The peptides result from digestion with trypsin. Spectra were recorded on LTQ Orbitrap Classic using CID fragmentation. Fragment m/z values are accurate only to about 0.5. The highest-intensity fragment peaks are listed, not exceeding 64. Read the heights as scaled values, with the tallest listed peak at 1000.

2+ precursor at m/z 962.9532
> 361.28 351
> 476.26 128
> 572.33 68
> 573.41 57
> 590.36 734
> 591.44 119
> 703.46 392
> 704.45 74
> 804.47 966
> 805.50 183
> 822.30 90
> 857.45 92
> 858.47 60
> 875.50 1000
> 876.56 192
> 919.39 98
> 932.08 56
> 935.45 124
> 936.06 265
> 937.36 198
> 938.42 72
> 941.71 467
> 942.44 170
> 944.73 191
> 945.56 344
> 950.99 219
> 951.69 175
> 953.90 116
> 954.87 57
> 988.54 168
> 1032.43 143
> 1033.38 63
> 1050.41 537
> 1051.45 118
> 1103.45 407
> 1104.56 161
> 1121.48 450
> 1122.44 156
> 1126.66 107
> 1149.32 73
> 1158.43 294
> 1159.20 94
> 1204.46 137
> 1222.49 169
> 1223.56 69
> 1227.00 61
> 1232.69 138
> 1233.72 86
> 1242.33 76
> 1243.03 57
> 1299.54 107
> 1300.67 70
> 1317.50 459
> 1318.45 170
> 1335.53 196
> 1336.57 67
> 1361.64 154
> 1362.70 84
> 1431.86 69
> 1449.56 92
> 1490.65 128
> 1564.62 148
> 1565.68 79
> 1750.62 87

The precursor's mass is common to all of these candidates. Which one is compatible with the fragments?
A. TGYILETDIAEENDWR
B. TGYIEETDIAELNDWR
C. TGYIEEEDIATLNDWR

C.

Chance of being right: 99%
Assignments: 361.28 [y(2)], 476.26 [y(3)], 590.36 [y(4)], 703.46 [y(5)], 804.47 [y(6)], 875.50 [y(7)], 988.54 [y(8)], 1103.45 [y(9)], 1232.69 [y(10)], 1361.64 [y(11)], 1490.65 [y(12)], 822.30 [b(7)], 937.36 [b(8)], 1050.41 [b(9)], 1121.48 [b(10)], 1222.49 [b(11)], 1335.53 [b(12)], 1449.56 [b(13)], 1564.62 [b(14)], 1750.62 [b(15)], 572.33 [y(4)-H2O], 857.45 [y(7)-H2O], 919.39 [b(8)-H2O], 1032.43 [b(9)-H2O], 1204.46 [b(11)-H2O], 1317.50 [b(12)-H2O], 1431.86 [b(13)-H2O], 953.90 [p-H2O++], 591.44 [y(4) 13C], 704.45 [y(5) 13C], 805.50 [y(6) 13C], 876.56 [y(7) 13C], 938.42 [b(8) 13C], 1033.38 [b(9)-H2O 13C], 1051.45 [b(9) 13C], 1104.56 [y(9) 13C], 1122.44 [b(10) 13C], 1223.56 [b(11) 13C], 1233.72 [y(10) 13C], 1318.45 [b(12)-H2O 13C], 1336.57 [b(12) 13C], 1362.70 [y(11) 13C], 1565.68 [b(14) 13C]